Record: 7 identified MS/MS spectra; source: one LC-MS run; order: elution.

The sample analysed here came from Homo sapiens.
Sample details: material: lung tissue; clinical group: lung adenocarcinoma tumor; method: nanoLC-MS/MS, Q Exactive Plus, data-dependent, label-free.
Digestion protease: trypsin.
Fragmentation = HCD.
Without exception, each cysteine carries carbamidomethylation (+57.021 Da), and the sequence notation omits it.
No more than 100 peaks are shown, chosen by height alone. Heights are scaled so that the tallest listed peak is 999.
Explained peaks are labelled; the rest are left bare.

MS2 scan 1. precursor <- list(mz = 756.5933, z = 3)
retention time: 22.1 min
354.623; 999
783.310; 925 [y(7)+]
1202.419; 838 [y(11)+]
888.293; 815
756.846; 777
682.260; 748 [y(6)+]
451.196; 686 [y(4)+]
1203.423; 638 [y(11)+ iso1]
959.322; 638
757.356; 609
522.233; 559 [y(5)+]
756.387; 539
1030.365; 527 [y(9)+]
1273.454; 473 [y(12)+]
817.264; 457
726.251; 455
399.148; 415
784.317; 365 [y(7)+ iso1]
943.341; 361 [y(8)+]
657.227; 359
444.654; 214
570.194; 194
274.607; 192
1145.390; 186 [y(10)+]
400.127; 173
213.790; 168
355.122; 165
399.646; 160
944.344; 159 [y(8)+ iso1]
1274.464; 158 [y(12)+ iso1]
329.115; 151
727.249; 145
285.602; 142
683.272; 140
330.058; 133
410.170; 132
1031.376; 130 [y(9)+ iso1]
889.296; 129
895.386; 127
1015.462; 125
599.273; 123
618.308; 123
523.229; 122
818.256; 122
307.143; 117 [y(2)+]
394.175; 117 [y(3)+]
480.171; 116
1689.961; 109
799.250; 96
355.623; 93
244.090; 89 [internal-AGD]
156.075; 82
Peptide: [+43.0058]-M[+15.9949]DPNCSCAAGDSCTCAGSCK
Conf.: highly likely
PTMs: carbamylation on the N-terminus and oxidation on M1 | Formula: C80H130N28O37S6 | Monoisotopic mass: 2266.7476 Da | Error: +4.6 ppm | Matched intensity: 43%

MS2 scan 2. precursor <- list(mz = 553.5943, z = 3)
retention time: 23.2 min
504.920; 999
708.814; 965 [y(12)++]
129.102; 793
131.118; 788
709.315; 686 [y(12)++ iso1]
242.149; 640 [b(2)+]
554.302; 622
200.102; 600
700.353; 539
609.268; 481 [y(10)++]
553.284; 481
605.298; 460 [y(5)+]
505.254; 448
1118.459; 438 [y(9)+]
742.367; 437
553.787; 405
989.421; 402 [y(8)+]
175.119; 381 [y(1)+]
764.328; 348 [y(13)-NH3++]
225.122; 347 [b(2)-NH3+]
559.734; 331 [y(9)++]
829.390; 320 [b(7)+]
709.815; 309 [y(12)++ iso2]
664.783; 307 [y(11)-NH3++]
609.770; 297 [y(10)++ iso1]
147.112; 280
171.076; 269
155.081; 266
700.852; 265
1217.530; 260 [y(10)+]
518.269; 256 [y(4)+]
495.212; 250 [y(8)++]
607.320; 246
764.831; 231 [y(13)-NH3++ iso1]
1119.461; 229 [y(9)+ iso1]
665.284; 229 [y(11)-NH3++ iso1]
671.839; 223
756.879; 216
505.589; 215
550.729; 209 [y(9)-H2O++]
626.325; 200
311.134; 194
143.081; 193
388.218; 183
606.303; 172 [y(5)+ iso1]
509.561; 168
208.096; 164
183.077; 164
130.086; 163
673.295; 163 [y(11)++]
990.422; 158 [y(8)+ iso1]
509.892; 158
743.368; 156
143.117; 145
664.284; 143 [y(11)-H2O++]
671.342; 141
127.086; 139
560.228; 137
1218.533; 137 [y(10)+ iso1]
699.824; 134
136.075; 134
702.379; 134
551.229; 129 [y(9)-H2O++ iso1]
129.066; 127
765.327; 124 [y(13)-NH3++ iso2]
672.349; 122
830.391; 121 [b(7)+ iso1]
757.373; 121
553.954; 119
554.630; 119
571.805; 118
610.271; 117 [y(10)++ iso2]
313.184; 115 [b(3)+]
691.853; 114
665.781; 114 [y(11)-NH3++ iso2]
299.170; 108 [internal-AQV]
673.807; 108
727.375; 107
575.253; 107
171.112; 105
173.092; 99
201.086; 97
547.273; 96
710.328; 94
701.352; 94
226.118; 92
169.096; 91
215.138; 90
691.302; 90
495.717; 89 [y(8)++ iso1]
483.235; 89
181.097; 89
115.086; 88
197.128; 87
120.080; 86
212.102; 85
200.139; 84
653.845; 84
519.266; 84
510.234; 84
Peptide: LQAQVECSHSSQQR isolated at M+1
Conf.: highly likely
PTMs: only the fixed ones | Formula: C65H108N24O25S | Monoisotopic mass: 1656.7638 Da | Matched intensity: 42%

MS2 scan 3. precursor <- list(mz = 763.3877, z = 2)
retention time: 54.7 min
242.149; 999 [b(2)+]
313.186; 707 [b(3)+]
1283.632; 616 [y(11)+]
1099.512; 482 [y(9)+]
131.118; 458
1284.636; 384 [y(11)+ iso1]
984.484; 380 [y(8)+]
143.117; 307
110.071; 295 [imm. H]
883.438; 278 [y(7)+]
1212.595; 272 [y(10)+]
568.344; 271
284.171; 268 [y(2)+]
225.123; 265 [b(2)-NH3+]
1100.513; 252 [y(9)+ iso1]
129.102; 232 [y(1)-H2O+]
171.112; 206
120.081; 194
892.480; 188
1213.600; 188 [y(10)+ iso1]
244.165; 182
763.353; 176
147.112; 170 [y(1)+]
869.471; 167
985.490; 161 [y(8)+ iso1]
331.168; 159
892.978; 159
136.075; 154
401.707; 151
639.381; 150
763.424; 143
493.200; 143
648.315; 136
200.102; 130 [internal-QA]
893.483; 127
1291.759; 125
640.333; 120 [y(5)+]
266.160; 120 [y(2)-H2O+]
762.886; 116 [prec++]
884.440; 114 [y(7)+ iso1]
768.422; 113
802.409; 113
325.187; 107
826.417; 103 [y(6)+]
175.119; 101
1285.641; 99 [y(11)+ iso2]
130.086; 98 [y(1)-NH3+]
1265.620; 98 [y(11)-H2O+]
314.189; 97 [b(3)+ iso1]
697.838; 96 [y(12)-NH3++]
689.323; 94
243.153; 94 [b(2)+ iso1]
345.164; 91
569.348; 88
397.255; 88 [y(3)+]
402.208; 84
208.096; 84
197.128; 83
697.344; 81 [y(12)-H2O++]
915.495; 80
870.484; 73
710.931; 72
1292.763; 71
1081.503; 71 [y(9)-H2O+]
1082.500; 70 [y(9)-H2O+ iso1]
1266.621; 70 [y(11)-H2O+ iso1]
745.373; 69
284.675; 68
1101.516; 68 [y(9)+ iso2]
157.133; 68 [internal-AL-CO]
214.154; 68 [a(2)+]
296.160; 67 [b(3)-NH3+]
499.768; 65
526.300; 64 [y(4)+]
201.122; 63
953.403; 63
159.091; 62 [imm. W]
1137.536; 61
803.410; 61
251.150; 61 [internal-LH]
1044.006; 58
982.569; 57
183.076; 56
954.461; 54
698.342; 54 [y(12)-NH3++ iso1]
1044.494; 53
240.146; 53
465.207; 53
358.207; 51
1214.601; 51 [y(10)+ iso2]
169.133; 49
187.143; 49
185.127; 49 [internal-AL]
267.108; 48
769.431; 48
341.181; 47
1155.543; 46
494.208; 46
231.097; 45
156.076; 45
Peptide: LQALDTGWNELHK isolated at M+1
Conf.: highly likely
PTMs: none | Formula: C68H105N19O21 | Monoisotopic mass: 1523.7732 Da | Matched intensity: 57%

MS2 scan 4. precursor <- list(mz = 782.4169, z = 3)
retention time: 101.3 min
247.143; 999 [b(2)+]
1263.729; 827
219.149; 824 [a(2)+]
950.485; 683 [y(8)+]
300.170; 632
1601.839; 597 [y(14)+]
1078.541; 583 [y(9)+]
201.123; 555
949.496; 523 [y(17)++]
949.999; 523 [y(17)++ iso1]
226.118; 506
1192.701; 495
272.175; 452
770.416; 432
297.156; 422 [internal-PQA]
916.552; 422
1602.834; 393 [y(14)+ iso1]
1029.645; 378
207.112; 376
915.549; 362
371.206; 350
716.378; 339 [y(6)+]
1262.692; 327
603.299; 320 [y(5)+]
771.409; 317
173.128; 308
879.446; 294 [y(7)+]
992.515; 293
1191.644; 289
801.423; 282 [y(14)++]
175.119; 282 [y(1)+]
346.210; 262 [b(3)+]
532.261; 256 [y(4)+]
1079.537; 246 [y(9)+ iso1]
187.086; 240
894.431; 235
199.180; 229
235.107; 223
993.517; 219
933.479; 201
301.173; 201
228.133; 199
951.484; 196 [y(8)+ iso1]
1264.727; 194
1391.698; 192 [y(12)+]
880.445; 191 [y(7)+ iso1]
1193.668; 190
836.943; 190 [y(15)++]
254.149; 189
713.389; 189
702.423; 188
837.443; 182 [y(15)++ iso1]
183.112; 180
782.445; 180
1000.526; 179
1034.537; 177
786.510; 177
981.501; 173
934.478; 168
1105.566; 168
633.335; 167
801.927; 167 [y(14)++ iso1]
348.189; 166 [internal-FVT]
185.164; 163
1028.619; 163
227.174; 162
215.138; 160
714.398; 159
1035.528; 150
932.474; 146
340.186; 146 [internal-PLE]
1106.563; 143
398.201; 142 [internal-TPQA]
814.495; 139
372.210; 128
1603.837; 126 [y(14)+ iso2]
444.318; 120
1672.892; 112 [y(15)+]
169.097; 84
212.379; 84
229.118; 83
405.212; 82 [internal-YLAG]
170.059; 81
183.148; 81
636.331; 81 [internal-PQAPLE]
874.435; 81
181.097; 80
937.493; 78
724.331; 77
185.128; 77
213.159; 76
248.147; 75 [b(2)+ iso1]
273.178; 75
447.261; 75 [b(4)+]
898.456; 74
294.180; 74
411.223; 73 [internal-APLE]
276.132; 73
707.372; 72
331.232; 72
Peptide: VFVTPQAPLEAIQAYLAGHYR isolated at M+1
Conf.: highly likely
PTMs: none | Formula: C110H166N28O29 | Monoisotopic mass: 2343.2376 Da | Matched intensity: 41%

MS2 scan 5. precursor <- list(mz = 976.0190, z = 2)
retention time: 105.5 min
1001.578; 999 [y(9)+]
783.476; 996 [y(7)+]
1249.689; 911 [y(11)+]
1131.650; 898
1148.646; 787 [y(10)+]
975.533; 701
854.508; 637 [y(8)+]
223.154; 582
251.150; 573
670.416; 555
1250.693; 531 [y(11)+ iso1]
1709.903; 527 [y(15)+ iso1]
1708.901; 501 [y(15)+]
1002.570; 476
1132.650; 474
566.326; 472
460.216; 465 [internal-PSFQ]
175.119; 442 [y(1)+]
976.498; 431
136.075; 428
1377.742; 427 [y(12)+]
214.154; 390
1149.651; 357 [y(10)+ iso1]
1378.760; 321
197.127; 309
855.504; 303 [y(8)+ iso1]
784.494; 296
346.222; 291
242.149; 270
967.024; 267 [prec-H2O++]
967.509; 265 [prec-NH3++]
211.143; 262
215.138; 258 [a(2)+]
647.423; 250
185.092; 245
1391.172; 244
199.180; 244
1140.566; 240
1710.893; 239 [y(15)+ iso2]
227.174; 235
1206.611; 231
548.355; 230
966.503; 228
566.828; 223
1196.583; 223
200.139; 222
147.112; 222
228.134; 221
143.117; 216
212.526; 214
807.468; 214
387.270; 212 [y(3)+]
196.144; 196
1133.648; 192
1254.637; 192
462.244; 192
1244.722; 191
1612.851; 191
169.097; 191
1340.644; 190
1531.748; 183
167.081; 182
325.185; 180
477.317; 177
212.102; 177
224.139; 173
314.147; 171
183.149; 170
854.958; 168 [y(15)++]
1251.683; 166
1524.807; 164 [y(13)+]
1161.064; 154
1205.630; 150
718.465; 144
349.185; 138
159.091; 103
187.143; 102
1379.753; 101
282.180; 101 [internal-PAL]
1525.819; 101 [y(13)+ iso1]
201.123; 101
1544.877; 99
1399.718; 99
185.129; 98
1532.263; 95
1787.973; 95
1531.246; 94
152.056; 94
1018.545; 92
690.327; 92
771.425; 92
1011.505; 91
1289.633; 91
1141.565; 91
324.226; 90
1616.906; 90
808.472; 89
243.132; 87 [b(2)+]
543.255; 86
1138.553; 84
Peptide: Q[+0.9840]LPSFQTFFAPALDVIR
Conf.: highly likely
Also possible: QLPSFQTFFAPALDVIR isolated at M+1 (less likely)
The 1 Da shift has two readings: isotope or deamidation.
PTMs: deamidation on Q1 | Formula: C93H139N21O25 | Monoisotopic mass: 1950.0251 Da | Error: -0.8 ppm | Matched intensity: 36%

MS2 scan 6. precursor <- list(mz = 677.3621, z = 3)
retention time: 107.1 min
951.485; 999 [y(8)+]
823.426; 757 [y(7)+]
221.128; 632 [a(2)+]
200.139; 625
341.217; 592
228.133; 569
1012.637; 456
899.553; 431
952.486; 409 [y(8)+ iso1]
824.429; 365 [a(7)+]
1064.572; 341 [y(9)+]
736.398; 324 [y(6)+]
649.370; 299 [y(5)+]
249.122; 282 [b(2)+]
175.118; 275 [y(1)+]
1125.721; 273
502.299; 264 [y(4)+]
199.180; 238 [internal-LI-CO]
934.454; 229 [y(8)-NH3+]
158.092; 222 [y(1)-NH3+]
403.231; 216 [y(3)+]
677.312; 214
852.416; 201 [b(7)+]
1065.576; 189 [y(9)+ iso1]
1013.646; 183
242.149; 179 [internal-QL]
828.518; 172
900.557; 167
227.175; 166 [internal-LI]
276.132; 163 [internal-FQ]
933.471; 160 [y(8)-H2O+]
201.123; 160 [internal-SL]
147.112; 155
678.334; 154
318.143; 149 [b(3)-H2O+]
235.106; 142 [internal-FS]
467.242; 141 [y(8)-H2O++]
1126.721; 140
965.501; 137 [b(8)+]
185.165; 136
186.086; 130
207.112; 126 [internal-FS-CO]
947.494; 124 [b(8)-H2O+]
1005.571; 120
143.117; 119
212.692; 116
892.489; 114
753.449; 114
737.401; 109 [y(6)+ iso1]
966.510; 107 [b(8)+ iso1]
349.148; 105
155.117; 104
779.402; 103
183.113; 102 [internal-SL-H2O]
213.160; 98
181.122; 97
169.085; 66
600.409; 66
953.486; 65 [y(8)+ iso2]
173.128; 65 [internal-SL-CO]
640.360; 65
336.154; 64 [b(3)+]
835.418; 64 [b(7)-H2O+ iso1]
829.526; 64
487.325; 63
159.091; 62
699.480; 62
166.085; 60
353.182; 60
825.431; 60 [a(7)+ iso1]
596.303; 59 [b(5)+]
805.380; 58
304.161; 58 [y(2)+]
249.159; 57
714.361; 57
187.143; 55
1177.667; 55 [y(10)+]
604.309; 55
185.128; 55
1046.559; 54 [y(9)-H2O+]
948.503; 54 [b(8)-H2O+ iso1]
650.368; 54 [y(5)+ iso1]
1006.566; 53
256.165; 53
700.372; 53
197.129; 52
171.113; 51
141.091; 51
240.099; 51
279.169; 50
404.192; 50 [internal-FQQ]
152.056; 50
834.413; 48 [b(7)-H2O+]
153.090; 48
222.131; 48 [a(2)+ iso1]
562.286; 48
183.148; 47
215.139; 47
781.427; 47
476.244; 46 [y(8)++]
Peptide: TFSLFQQLIQSSFVVER isolated at M+1
Conf.: highly likely
PTMs: none | Formula: C94H145N23O27 | Monoisotopic mass: 2028.0680 Da | Matched intensity: 56%

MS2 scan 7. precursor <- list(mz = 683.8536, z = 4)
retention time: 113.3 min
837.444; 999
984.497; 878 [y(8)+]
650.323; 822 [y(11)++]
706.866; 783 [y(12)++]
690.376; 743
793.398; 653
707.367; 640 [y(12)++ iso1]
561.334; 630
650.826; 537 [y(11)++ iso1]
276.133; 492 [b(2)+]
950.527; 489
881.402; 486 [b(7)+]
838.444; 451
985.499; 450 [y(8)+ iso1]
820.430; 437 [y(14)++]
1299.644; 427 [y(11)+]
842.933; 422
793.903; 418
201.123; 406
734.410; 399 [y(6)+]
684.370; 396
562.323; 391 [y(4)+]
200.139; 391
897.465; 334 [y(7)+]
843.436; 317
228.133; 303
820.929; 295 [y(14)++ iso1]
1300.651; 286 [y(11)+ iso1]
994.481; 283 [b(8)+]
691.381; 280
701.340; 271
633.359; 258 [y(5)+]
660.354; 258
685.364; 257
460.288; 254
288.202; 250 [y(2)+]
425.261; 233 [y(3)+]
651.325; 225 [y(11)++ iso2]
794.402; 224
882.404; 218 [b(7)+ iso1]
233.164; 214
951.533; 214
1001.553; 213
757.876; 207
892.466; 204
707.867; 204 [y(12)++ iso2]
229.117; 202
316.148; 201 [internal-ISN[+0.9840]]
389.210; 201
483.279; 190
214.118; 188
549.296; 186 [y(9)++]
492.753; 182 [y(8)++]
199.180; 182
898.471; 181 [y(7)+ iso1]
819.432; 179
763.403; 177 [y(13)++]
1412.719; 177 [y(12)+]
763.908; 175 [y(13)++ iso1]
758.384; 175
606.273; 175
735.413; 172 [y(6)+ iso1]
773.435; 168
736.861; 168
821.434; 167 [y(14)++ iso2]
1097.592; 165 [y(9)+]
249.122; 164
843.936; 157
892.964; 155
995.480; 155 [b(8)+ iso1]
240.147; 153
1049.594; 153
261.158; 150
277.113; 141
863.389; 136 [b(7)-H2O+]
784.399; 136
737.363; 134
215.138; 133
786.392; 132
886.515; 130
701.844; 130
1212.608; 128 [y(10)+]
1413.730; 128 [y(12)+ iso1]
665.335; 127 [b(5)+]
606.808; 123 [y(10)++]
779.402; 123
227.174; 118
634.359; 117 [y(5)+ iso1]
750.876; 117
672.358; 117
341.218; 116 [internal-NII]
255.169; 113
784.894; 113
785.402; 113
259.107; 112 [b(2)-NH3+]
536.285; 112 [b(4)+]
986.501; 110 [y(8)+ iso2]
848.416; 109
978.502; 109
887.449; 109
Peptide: FQLFETDIVNIISN[+0.9840]ISYTAHHLR
Conf.: almost certain
PTMs: deamidation on N14 | Formula: C125H190N32O37 | Monoisotopic mass: 2731.3970 Da | Error: -4.3 ppm | Matched intensity: 47%